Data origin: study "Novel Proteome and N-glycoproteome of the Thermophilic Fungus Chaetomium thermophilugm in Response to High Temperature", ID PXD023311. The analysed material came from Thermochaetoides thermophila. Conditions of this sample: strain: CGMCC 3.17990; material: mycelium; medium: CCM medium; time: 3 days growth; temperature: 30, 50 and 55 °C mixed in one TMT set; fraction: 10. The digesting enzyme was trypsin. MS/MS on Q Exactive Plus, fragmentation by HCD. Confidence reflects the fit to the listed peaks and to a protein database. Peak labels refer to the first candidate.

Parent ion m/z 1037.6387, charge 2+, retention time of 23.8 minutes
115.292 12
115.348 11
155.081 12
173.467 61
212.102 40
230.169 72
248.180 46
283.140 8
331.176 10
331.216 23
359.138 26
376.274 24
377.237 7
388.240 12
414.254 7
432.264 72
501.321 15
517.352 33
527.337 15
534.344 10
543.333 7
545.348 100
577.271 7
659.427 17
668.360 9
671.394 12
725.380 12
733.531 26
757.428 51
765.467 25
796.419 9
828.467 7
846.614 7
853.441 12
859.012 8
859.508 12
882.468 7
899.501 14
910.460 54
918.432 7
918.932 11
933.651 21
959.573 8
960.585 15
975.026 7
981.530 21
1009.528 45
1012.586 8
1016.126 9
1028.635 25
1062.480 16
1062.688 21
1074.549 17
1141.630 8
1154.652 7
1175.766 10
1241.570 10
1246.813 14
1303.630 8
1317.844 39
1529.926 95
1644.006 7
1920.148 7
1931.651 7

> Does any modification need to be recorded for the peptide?
The answer is yes: a TMT 6/10/11-plex tag on the N-terminus, a TMT 6/10/11-plex tag on K12 and a TMT 6/10/11-plex tag on K13.

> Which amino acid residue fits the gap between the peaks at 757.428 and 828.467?
Subtraction gives 71.039, which matches the residue mass of alanine (A) (71.037).

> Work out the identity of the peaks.
y1 +K[TMT6plex] = 376.27, y2 +K[TMT6plex] = 733.53, y3 +I = 846.61, y4 +S = 933.65, y5 +E = 1062.69, y6 +I = 1175.77, y7 +A = 1246.81, y8 +A = 1317.84, y8++ = 659.43, y10 +PD = 1529.93, y10++ = 765.47, b1 +[TMT6plex]-T = 331.22, b2 +T = 432.26, b3 +I = 545.35, b5 +PD = 757.43, b6 +A = 828.47, b7 +A = 899.50, b8 +I = 1012.59, b9 +E = 1141.63, b2-H2O = 414.25, b3-H2O = 527.34, a3 = 517.35, prec-H2O++ = 1028.64, cleaved tag = 230.17

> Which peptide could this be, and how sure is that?
[TMT6plex]-TTIPDAAIESIK[TMT6plex]K[TMT6plex] - very strong

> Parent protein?
Isocitrate dehydrogenase [NAD] subunit 2, mitochondrial (CTHT_0033640, G0S5U4, Chaetomium thermophilum), residues 97 to 109.

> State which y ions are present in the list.
y1, y2, y3, y4, y5, y6, y7, y8 and y10.

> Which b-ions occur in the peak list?
b1, b2, b3, b5, b6, b7, b8 and b9.

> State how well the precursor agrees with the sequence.
The deviation from the calculated m/z of 1037.6400 is -1.2 ppm.